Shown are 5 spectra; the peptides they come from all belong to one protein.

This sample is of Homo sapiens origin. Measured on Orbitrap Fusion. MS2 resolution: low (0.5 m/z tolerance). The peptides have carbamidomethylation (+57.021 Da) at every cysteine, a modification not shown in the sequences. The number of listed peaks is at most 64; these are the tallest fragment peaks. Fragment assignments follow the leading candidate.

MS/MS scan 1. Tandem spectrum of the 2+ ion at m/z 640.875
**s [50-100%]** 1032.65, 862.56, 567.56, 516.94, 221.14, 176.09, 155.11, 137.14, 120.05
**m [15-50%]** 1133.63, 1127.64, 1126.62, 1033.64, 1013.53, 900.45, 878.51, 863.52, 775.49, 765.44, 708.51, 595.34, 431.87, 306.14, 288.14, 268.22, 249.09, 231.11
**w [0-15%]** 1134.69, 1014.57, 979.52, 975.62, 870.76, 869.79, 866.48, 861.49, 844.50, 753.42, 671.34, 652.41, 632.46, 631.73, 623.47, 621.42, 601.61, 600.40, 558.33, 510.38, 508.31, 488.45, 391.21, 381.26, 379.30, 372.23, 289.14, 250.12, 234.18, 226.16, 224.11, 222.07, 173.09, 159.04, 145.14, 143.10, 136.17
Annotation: y1-H2O (137.14); a2 (221.14); y1 (155.11); y9 (1032.65); y10^2 (567.56); y7 (862.56); y9^2 (516.94); b3-H2O (288.14); y9 M+1 (1033.64); b2 (249.09); y2 (268.22); y7 M+1 (863.52); b2-H2O (231.11); b3 (306.14); b9 (1013.53); y6 (775.49); y10 (1133.63); b10 (1126.62); b8 (900.45); y7^2 (431.87); y4 (510.38); a4 (391.21); y8^2 (488.45); y8 (975.62); y3 (381.26); b7-H2O (753.42); y10 M+1 (1134.69); precursor-H2O^2 (631.73); y7-H2O (844.50)
Peptide call: FTGLSK(+8)EELLK(+8), 99%

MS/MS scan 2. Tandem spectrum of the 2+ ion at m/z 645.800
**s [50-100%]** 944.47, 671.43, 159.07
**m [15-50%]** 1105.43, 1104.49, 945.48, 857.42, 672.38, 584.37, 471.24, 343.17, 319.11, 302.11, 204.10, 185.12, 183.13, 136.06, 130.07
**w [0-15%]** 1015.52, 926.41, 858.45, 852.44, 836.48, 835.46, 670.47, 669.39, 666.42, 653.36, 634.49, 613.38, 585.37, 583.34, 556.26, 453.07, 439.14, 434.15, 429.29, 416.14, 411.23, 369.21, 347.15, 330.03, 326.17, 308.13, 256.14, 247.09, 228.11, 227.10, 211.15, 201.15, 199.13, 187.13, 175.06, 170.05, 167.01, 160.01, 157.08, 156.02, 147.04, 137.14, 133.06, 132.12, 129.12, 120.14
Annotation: y8 (944.47); y6 (671.43); y8 M+1 (945.48); y9 (1104.49); y7 (857.42); y4 (471.24); y1 (185.12); y5 (584.37); a2 (319.11); y9 M+1 (1105.43); y6 M+1 (672.38); b2 (347.15); y7 M+1 (858.45); y2 (256.14); y1-H2O (167.01); b2-NH3 (330.03); y5 M+1 (585.37); y6-H2O (653.36); b3 (434.15); b3-H2O (416.14); y7^2 (429.29)
Peptide call: WCSWSLSQAR(+10), 98%

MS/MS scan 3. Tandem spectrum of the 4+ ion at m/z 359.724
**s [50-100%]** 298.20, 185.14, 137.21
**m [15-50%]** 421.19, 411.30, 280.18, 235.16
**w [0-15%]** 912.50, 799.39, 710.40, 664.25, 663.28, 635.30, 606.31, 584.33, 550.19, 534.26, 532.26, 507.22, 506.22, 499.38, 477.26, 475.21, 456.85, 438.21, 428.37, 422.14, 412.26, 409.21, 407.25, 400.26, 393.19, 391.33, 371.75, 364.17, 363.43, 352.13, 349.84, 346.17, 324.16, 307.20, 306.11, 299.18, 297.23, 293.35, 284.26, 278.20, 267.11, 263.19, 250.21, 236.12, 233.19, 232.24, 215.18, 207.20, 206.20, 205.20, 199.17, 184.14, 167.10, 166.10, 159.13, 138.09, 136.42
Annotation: y2 (298.20); y1 (185.14); y3 (411.30); y2-H2O (280.18); y1-H2O (167.10); b6^2 (364.17); b2 (250.21); b8^2 (456.85); b2-H2O (232.24); b7^2 (428.37); y6 (710.40); y3 M+1 (412.26); y3^2 (206.20); b8 (912.50)
Peptide call: LK(+8)LEPHEGLLLR(+10), 99%

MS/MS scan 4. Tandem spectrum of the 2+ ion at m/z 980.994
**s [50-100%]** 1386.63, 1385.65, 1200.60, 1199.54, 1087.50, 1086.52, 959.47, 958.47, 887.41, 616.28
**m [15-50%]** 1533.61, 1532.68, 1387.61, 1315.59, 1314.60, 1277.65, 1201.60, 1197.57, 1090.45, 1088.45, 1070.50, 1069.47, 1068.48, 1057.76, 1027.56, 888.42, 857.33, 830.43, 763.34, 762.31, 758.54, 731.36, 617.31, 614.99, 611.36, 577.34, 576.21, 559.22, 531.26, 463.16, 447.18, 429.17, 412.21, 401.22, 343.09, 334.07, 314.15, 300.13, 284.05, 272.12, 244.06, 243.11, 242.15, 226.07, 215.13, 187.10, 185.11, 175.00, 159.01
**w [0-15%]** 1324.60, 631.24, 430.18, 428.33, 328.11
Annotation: y5 (616.28); y11 (1199.54); y9 (958.47); y10 (1086.52); y8 (887.41); y11 M+1 (1200.60); y12 (1385.65); y9 M+1 (959.47); y10 M+1 (1087.50); y12 M+1 (1386.63); b2 (187.10); y8 M+1 (888.42); b4 (429.17); y1 (185.11); y10-NH3 (1069.47); b3 (300.13); y6 (731.36); y5 M+1 (617.31); b5 (576.21); y10-NH3 M+1 (1070.50); y13 or b14-NH3 (1532.68); y10-H2O (1068.48); a3 (272.12); y3 (412.21); b6 (762.31); y7 (830.43); y2 (284.05); a4 (401.22); b7-H2O (857.33); y4 (559.22); b4 M+1 (430.18)
Peptide call: DALEFWLQAGVDGFQVR(+10), 99%

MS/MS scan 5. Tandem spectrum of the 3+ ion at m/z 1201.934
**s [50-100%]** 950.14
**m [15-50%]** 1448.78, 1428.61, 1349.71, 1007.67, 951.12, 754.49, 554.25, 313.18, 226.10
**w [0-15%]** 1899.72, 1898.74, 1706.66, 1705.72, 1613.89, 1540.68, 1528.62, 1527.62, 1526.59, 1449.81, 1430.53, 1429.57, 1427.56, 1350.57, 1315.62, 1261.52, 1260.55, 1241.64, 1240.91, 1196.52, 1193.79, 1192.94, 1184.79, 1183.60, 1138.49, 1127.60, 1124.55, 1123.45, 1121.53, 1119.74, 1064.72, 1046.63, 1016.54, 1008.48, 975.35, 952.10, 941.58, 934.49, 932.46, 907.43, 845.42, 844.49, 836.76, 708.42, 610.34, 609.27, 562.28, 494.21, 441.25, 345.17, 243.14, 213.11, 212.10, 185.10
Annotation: y17^2 (950.14); y18^2 (1007.67); b12 (1349.71); y3 (313.18); y7 (754.49); y5 (554.25); y26^2 (1448.78); y2 or b2-NH3 (226.10); b2 (243.14); y21^2 (1184.79); y4 (441.25); y14 (1540.68); y22^2 (1241.64); y11 (1260.55); b6 (708.42); y9 (1016.54); b12 M+1 (1350.57); b5 (609.27); b10 (1123.45); b10^2 (562.28); y15^2 or b15-H2O^2 (844.49); b10 M+1 (1124.55); b15 (1705.72); y11 M+1 (1261.52); b4 (494.21); b15 M+1 (1706.66); b8 (907.43)
Peptide call: NQK(+8)DDVAQTDLLQIDPNFGSK(+8)EDFDSLLQSAK(+8), 99%

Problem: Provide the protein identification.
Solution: Amino acid transporter heavy chain SLC3A2 (SLC3A2, P08195).

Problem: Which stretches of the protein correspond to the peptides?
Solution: FTGLSKEELLK (161-171), NQKDDVAQTDLLQIDPNFGSKEDFDSLLQSAK (267-298), DALEFWLQAGVDGFQVR (332-348), WCSWSLSQAR (430-439), LKLEPHEGLLLR (614-625).

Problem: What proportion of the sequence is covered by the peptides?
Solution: 82 of 630 residues (13%).